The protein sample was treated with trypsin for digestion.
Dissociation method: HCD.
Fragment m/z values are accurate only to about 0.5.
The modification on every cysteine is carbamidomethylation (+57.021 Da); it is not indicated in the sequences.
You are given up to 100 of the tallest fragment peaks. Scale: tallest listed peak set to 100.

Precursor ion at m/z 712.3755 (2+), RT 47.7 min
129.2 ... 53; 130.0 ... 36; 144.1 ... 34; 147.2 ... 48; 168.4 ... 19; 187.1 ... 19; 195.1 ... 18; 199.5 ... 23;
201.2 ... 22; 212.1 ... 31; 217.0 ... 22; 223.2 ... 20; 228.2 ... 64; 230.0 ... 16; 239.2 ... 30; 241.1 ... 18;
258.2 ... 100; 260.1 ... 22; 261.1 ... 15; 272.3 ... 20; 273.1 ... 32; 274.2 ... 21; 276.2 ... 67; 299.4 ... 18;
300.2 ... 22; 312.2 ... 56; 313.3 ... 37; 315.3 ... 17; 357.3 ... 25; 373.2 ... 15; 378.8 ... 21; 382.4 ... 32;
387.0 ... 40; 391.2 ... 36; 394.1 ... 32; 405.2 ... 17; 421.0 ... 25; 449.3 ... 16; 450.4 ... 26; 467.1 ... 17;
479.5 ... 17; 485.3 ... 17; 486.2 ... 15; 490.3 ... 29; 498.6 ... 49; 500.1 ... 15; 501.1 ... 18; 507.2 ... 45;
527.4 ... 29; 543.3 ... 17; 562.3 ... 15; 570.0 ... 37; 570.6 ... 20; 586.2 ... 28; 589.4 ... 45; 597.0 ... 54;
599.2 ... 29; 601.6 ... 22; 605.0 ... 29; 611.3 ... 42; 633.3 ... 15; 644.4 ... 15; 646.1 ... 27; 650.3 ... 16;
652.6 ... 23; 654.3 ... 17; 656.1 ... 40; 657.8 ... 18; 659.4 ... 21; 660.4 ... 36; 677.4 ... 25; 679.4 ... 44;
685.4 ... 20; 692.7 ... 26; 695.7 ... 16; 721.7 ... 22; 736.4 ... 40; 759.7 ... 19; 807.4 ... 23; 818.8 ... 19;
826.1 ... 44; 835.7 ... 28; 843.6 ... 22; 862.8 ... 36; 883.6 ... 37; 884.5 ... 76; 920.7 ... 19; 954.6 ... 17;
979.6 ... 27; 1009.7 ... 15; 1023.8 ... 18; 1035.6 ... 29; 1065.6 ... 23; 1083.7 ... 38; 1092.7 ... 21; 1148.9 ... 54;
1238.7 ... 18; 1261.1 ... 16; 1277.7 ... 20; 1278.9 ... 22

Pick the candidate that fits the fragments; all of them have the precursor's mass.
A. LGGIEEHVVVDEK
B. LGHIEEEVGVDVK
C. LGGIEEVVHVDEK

A, that is, LGGIEEHVVVDEK. Ion types: b and y; matched: 14 for A, 8 for B and 11 for C.

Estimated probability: 0.99
Annotation: {"y(1) +K": 147.2, "y(2) +E": 276.2, "y(3) +D": 391.2, "y(4) +V": 490.3, "y(5) +V": 589.4, "y(8) +EHV": 954.6, "y(9) +E": 1083.7, "y(12)(2+) +GGI": 656.1, "b(3) +LGG": 228.2, "b(7)": 736.4, "b(12)": 1277.7, "y(1)-H2O": 129.2, "y(9)-H2O": 1065.6}